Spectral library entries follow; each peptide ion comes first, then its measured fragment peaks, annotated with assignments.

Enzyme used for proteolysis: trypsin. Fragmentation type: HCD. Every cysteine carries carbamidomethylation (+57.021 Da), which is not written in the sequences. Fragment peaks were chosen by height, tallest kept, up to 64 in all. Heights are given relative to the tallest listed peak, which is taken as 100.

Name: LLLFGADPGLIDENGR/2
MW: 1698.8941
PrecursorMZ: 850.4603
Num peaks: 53
175.119 1 y(1)
178.320 2
199.180 11 a(2)
205.097 2 FG internal
227.175 29 b(2)
233.165 6 LF-CO internal
261.160 5 LF internal
268.165 1 PGL internal
276.134 2 FGA internal
295.238 2
318.181 4 LFG internal
329.222 1
340.259 12 b(3)
346.183 3 y(3)
355.234 1
361.223 1
374.244 2 LLF internal
389.218 2 LFGA internal
391.161 9 FGAD internal
403.270 1
431.265 2 LLFG internal
457.281 2
459.333 2 a(4)
474.307 2
475.226 7 y(4)
485.751 6 y(9)²⁺
487.328 1 b(4)
496.277 1 PGLID internal
502.302 3
504.245 6
587.391 1 a(6)
590.252 7 y(5)
615.386 1 b(6)
617.328 1
658.319 1
680.828 2 y(13)²⁺
703.337 8 y(6)
730.412 2 b(7)
771.403 1
816.420 2 y(7)
829.477 1
873.442 6 y(8)
952.484 1 y(9)-H2O
953.469 2 y(9)-NH3
970.495 100 y(9)
996.514 1
1060.552 3
1068.497 1 y(10)-NH3
1085.521 15 y(10)
1156.558 8 y(11)
1213.579 31 y(12)
1360.647 19 y(13)
1473.729 5 y(14)
Match confidence: high

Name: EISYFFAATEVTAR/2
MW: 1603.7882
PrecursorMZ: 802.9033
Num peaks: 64
136.075 18 imm Y
175.119 6 y(1)
178.318 12
197.128 7
205.097 2
215.139 34 a(2)
223.107 9 SY-CO internal
225.123 5 b(2)-H2O
243.134 12 b(2)
245.128 4
246.156 7 y(2)
251.102 10 SY internal
258.144 3
267.149 4 FF-CO internal
277.118 4
283.144 3 YF-CO internal
294.144 8
295.144 3 FF internal
311.139 4 YF internal
312.155 21 b(3)-H2O
330.165 9 b(3)
345.181 2
347.203 6 y(3)
371.192 2
374.170 2
380.160 3 SYF-H2O internal
398.171 8 SYF internal
429.213 5
432.213 2
446.272 8 y(4)
447.223 8
457.208 8
465.234 3
475.218 14 b(4)-H2O
527.213 4
575.314 9 y(5)
577.261 3
594.292 3
598.265 2
612.303 2
622.286 6 b(5)-H2O
676.361 26 y(6)
724.386 2
729.339 3
747.398 45 y(7)
769.354 2 b(6)-H2O
800.425 3 y(8)-H2O
818.435 73 y(8)
854.934 4
920.438 4
947.494 2 y(9)-H2O
965.503 100 y(9)
987.545 3
988.547 3
997.438 2
1060.537 2
1084.471 8
1106.540 2
1112.571 73 y(10)
1233.630 3
1247.533 7
1275.633 21 y(11)
1360.617 4
1362.665 44 y(12)
Match confidence: very high

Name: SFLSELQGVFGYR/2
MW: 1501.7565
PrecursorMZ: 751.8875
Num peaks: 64
129.102 9
136.076 6 imm Y
143.118 3
148.510 4
173.128 6 LS-CO internal
175.119 13 y(1)
178.314 8
178.320 31
183.113 3 LS-H2O internal
199.107 5
201.123 9 LS internal
207.113 57 a(2)
215.139 3
217.082 6 SE internal
227.102 7
233.164 3
235.107 57 b(2)
242.150 3 LQ internal
284.124 4
298.140 4
312.155 9 LSE-H2O internal
316.187 5
330.166 11 LSE internal
330.181 5 b(3)-H2O
348.192 16 b(3)
395.204 15 y(3)
415.161 3
417.213 7 b(4)-H2O
419.348 11
433.171 4
435.223 3 b(4)
438.209 7
505.083 3
515.416 4
525.245 4 y(4)-NH3
528.245 4
536.270 3 a(5)
542.272 31 y(4)
546.255 11 b(5)-H2O
564.265 5 b(5)
641.339 8 y(5)
659.338 4 b(6)-H2O
683.419 26
698.362 75 y(6)
763.374 3
796.502 3
808.411 5
809.395 10 y(7)-NH3
820.397 5
826.420 69 y(7)
853.524 23
905.478 3
933.480 11
939.503 59 y(8)
966.609 7
990.499 8
1006.453 4
1050.539 3 y(9)-H2O
1051.520 3 y(9)-NH3
1068.546 34 y(9)
1137.566 5 y(10)-H2O
1138.556 7 y(10)-NH3
1155.577 100 y(10)
1268.660 28 y(11)
Match confidence: very high

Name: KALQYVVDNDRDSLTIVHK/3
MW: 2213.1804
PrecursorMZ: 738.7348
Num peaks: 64
156.077 15
178.320 22
183.113 10 b(2)-NH3
200.139 15 b(2)
233.165 29
242.150 13 LQ internal
248.160 14
261.160 18
266.161 45 y(2)-H2O
284.172 100 y(2)
295.213 13 b(3)-H2O
313.223 18 b(3)
376.219 10
379.234 11
383.240 26 y(3)
424.255 13 b(4)-NH3
489.303 18
534.811 10 y(9)²⁺
551.282 17
604.345 11 b(5)
649.346 34 y(11)²⁺
690.033 11
690.365 19
696.036 26 y(18)³⁺
703.413 15 b(6)
706.859 10 y(12)²⁺
707.361 10 y(12)²⁺ 13C
732.730 49 p-H2O³⁺
733.062 97 p-NH3³⁺
756.394 26 y(13)²⁺
805.928 31 y(14)²⁺
806.429 36 y(14)²⁺ 13C
809.415 10 b(14)²⁺
809.915 11 b(14)²⁺ 13C
830.473 20
850.933 21 b(15)-H2O²⁺
859.938 52 b(15)²⁺
878.951 14 y(15)-NH3²⁺
887.459 81 y(15)²⁺
902.483 14
907.475 33 b(16)-H2O²⁺
916.480 65 b(16)²⁺
918.510 13
927.525 23
942.487 11 y(16)-H2O²⁺
942.980 28 y(16)-NH3²⁺
951.488 39 y(16)²⁺
957.506 12 b(17)-NH3²⁺
958.526 16
966.014 81 b(17)²⁺
1008.030 71 y(17)²⁺
1014.520 10 b(9)-NH3
1034.544 22 b(18)²⁺
1043.549 82 y(18)²⁺
1086.588 12
1129.547 10 b(10)-NH3
1215.630 20
1228.616 13
1327.682 11
1490.744 17
1618.803 11
1731.887 12
1732.891 15
1802.922 13
Match confidence: very high

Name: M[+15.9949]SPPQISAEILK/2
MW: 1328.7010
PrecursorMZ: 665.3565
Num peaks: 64
129.102 7 y(1)-H2O
130.086 3 y(1)-NH3
143.081 3
147.113 8 y(1)
155.118 3
159.113 3
178.319 5
183.113 5
200.139 23
204.134 7
207.080 13 a(2)
216.098 2
226.119 3 PQ internal
228.134 7
235.075 12 b(2)
250.118 3
260.197 7 y(2)
268.129 2 b(3)-CH4SO
315.166 4
323.171 3 PPQ internal
332.128 4 b(3)
333.177 2
346.176 3
364.186 3
373.281 3 y(3)
436.255 3 PPQI internal
473.308 2
480.245 4
499.798 15 y(9)²⁺
548.324 100 y(10)²⁺
582.834 2 y(11)-H2O²⁺
603.309 5
609.288 3
619.837 4
620.338 4
656.353 2 p-H2O²⁺
656.852 2 p-H2O²⁺ 13C
657.429 7
660.392 9 y(6)
687.331 3
722.371 4
723.367 9
756.497 3
759.399 5
773.476 8 y(7)
782.898 3
783.400 8
813.519 11
836.450 10
839.941 3
851.414 2
883.925 6
884.429 10
898.440 4
901.535 6 y(8)
914.566 9
949.534 6
952.461 5
997.509 6
998.587 26 y(9)
1015.613 3
1080.521 3
1095.639 26 y(10)
1193.606 3
Match confidence: very high